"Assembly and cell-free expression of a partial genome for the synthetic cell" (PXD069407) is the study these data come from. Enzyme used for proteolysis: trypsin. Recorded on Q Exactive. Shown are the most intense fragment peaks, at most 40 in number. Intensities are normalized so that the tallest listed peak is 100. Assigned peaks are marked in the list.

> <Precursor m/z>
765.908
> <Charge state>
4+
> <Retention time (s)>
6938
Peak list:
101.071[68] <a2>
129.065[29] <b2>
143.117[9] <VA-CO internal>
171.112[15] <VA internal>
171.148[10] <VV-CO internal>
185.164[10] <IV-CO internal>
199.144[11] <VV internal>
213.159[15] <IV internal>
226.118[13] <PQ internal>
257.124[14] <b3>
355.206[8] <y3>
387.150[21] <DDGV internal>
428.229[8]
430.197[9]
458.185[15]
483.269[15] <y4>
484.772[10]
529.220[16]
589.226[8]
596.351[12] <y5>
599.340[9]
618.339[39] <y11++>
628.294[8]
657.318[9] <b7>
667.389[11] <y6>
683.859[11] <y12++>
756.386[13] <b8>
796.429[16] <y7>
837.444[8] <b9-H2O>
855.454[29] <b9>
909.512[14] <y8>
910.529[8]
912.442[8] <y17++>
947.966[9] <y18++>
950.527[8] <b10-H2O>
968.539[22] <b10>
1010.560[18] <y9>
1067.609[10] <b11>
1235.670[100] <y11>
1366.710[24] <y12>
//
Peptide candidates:
- GAQATDIVVLVVAADDGVMPQTIEAIQHAK	99%
Elemental formula: C133H222N36O44S
Calculated mass: 3059.5961 Da
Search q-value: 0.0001
From protein: Translation initiation factor IF-2 (infB, P0A706)
Location: 458-487